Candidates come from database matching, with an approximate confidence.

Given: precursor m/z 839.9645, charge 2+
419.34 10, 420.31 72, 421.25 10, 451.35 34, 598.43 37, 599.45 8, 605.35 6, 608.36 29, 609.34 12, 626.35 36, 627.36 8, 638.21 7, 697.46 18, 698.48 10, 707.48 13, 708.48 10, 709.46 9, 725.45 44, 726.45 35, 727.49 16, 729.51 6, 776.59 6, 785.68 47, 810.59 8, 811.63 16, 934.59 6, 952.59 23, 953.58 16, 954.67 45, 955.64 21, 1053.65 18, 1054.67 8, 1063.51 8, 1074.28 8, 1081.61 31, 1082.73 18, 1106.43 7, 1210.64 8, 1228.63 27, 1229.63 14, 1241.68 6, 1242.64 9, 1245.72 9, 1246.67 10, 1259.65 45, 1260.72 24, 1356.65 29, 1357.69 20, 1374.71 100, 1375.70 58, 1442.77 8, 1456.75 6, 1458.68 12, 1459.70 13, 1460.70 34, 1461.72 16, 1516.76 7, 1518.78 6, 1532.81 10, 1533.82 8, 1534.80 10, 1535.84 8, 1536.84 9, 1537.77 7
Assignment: [+304.2054]-FADSLNEFK[+304.2054] (98%)
Molecular formula: C63[13C]14H119N17[15N]2O22
Explained intensity: 34%
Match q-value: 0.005
Source protein: Rho GTPase-activating protein 26 (Arhgap26, A0A8I6APL5)
Residues: 60-68
Measured neutral mass: 1677.914 Da
Order not shown by the fragments: F1-S4, L5-N6
Ions assigned: 451.35 = y1, 598.43 = y2, 599.45 = y2 M+1, 605.35 = y8-H2O++, 697.46 = a4, 707.48 = b4-H2O, 725.45 = b4, 727.49 = y3, 810.59 = a5, 934.59 = b6-H2O, 952.59 = b6, 953.58 = b6 M+1, 954.67 = y5, 955.64 = y5 M+1, 1053.65 = a7, 1063.51 = b7-H2O, 1081.61 = b7, 1082.73 = b7 M+1, 1210.64 = b8-H2O or y8-NH3, 1228.63 = b8, 1229.63 = b8 M+1

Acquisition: Sample organism: Rattus rattus. Conditions of this sample: material: INS-1E insulinoma cells; strain: INS-1E. Cleavage enzyme: trypsin. Precursors were fragmented using CID; instrument: LTQ Orbitrap Velos. MS2 resolution: low (0.5 m/z tolerance).